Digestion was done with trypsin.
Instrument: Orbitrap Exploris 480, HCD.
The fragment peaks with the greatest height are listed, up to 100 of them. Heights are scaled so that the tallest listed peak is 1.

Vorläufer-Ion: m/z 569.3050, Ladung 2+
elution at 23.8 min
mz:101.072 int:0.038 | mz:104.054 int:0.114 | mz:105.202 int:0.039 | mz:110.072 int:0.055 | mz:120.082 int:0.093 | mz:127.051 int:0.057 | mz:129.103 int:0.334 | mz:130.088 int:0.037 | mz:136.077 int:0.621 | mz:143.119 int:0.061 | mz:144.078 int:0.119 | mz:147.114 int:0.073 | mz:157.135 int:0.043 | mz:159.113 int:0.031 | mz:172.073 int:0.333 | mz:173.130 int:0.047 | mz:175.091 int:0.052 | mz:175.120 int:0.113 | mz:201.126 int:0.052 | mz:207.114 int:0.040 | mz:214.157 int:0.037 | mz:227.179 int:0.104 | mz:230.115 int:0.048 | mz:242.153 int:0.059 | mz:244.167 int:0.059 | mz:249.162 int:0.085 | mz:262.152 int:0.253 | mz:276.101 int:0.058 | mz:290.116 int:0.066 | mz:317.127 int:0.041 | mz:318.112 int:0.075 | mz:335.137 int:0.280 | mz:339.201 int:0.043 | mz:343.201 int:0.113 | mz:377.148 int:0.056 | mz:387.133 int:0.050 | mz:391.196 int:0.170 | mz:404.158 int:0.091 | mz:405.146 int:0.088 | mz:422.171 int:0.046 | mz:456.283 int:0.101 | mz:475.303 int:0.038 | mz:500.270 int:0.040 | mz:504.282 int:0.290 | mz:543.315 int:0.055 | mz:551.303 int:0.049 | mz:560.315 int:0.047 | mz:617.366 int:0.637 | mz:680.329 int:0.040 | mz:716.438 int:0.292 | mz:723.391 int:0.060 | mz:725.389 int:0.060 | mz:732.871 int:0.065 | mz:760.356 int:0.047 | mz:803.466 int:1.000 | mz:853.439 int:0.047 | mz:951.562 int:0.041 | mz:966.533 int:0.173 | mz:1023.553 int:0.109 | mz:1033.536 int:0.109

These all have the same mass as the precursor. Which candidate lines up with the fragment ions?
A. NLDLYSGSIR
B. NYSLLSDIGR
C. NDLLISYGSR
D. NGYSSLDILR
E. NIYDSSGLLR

NGYSSLDILR (D). Matches (b and y ions) = 2 for A, 2 for B, 3 for C, 8 for D and 3 for E.

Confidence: very strong
Peak assignments:
175.120,y_1
716.438,y_6
803.466,y_7
966.533,y_8
1023.553,y_9
172.073,b_2
335.137,b_3
422.171,b_4
317.127,b_3-18
318.112,b_3-17
404.158,b_4-18
405.146,b_4-17
144.078,a_2
173.130,internal SL-28
201.126,internal SL
227.179,internal IL
136.077,imm Y